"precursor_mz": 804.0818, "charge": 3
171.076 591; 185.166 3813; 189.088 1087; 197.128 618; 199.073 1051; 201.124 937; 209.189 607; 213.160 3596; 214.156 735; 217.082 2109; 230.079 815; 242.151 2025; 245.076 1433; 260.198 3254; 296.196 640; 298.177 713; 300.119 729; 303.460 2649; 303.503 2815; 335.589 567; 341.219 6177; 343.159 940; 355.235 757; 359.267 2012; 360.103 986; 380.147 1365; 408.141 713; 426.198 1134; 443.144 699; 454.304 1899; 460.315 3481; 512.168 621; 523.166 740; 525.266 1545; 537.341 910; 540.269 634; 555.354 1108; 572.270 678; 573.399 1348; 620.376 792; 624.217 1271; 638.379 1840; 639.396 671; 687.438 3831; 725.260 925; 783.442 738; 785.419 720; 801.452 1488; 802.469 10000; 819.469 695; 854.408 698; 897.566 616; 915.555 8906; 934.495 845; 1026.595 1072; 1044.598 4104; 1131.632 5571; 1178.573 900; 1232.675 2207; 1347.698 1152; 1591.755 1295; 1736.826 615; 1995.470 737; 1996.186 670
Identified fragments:
260.198: y(2) +LK
359.267: y(3) +V
460.315: y(4) +T
573.399: y(5) +L
687.438: y(6) +N
802.469: y(7) +D
915.555: y(8) +L
1044.598: y(9) +E
1131.632: y(10) +S
1232.675: y(11) +T
1347.698: y(12) +D
1591.755: y(14) +DE
213.160: b(2) +VL
341.219: b(3) +Q
454.304: b(4) +L
555.354: b(5) +T
819.469: b(7) +TY
934.495: b(8) +D
1178.573: b(10) +ED
1026.595: y(9)-H2O
1736.826: y(15)-H2O
537.341: b(5)-H2O
801.452: b(7)-H2O
185.166: a(2)
171.076: internal TS-H2O
189.088: internal TS
199.073: internal DT-H2O
201.124: internal TV
214.156: internal LQ-CO
217.082: internal DT
230.079: internal DN
242.151: internal LQ
245.076: internal DE
355.235: internal LQL
360.103: internal DED
380.147: internal TYD
408.141: internal YDE
523.166: internal YDED
Suggested sequence: VLQLTTYDEDTSELDNLTVLK [99%]
Molecular formula: C105H172N24O40
Theoretical neutral mass: 2409.2163 Da
Precursor error: +3.0 ppm
Bond coverage: 17 of 20
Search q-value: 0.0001
Protein match: Vinculin (Vinc, O46037)
Protein positions: 246-266
Protein's organism: Drosophila melanogaster
Precursor neutral mass: 2409.224 Da

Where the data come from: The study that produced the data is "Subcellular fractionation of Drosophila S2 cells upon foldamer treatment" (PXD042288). Sample organism: Drosophila melanogaster. Cleavage enzyme: trypsin. Tandem mass spectra were obtained on Q Exactive HF by means of HCD fragmentation.